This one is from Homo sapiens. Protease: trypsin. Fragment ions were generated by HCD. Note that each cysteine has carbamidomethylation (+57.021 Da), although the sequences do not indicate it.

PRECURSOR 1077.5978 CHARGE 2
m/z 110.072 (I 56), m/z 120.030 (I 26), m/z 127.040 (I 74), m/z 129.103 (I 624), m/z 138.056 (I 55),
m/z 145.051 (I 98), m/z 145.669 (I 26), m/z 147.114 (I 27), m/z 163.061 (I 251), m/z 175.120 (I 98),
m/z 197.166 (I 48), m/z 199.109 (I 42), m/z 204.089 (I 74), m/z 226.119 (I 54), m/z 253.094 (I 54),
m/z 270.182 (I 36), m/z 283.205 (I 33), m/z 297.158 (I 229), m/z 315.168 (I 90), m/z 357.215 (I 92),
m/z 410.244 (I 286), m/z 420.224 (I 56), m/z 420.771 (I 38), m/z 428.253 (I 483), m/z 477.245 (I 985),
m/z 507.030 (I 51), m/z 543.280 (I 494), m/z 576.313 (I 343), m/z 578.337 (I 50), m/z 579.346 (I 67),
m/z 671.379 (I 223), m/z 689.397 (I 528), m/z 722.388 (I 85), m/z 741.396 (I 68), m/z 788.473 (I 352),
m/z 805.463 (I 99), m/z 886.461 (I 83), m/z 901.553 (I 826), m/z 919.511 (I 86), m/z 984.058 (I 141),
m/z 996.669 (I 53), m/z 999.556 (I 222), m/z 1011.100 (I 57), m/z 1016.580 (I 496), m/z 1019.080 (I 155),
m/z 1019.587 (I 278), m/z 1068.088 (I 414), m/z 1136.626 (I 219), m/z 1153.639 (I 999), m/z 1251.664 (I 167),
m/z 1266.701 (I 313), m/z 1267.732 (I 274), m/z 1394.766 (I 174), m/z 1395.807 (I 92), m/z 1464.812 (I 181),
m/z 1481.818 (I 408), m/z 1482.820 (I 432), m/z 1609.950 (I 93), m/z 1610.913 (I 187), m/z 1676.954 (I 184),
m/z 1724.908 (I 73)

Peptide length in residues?
Residue count: 20.

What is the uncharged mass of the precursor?
A neutral mass of 2153.181 Da follows from (m/z − 1.00728) × 2.

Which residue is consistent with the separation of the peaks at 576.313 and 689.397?
The spacing comes out at 113.084. That corresponds to leucine or isoleucine (L/I), residue mass 113.084.

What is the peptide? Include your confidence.
DAKMDKAKIHDIVLVGGSTR (99%)

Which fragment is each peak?
Imm-H at 110.07, y1 at 175.12, HD internal at 253.09, LVG internal at 270.18, b3-H2O at 297.16, b3 at 315.17, y4 at 420.22, y5 at 477.25, y6 at 576.31, y7 at 689.40, y8 at 788.47, y9 at 901.55, y10-NH3 at 999.56, y10 at 1016.58, y11 at 1153.64

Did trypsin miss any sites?
The missed-cleavage count is 3, with no cut after K3, K6 and K8.

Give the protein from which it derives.
Heat shock 70 kDa protein 1-like (HSPA1L, P34931), residues 325 to 344.